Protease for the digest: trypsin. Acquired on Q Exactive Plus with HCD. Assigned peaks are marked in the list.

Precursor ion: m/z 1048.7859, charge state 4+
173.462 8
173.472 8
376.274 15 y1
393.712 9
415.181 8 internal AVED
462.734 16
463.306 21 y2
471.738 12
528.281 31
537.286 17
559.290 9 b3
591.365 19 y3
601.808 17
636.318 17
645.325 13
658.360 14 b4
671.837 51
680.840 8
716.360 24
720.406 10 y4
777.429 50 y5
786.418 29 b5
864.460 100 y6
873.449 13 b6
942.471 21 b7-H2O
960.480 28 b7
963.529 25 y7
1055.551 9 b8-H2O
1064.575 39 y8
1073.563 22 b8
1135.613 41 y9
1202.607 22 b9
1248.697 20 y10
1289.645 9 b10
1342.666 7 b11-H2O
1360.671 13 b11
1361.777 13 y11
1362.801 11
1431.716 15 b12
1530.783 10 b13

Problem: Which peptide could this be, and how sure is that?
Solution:
* [TMT6plex]-AEEVQSSIESAAVEDLEASETPESILLATVSGEQSK[TMT6plex] (confidence 99%)